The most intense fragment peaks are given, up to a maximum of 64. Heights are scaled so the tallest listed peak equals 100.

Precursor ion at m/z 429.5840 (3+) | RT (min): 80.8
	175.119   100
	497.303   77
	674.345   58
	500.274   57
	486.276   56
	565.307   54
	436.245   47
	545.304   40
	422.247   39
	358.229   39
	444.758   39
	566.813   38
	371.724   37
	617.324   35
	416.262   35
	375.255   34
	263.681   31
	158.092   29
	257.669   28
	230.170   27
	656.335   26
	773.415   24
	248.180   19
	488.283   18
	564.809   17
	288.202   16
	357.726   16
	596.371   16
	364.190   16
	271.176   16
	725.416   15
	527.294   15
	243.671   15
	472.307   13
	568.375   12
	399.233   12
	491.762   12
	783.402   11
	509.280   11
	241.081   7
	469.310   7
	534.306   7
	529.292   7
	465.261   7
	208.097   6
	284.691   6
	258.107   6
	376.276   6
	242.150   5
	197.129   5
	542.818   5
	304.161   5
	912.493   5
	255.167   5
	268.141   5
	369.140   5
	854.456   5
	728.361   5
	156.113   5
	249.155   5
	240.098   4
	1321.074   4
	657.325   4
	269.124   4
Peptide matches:
#1 (tmt)-QRVEEQLR	near certain, 99%
PTMs: a TMT 6/10/11-plex tag on the N-terminus
Precursor error: -0.3 ppm
Share of listed intensity explained: 57%
Bond coverage: 7 of 7
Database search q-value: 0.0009
Taxon: Homo sapiens
Order not shown by the fragments: none
Ions assigned:
175.119  y(1)
497.303  b(2)-NH3
674.345  y(5)
500.274  b(6) 2+
436.245  b(5) 2+
545.304  y(4)
358.229  b(1)
371.724  b(4) 2+
416.262  y(3)
158.092  y(1)-NH3
257.669  b(2) 2+
230.170  intact tag
656.335  y(5)-H2O
773.415  y(6)
288.202  y(2)
596.371  b(3)-NH3
271.176  y(2)-NH3
725.416  b(4)-NH3
527.294  y(4)-H2O
399.233  y(3)-NH3
491.762  b(6)-NH3 2+
465.261  y(7) 2+
258.107  internal-EQ
242.150  internal-QL
912.493  y(7)-NH3
854.456  b(5)-NH3
249.155  b(2)-NH3 2+
240.098  internal-EQ-H2O
657.325  y(5)-NH3

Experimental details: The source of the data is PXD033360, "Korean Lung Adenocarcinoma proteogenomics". Sample source (organism): Homo sapiens. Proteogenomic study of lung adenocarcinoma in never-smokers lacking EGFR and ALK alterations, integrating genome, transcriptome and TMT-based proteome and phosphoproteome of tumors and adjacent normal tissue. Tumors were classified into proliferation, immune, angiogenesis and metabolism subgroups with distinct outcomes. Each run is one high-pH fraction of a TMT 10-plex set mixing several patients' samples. Recorded for this sample: material: lung tissue; clinical group: never-smoker lung adenocarcinoma without EGFR or ALK alteration; extract: tryptic peptides, high-pH reversed-phase fraction, global proteome; fraction: 17. Proteolytic enzyme: trypsin. The mass spectrometer used was Q Exactive, with HCD as the fragmentation method.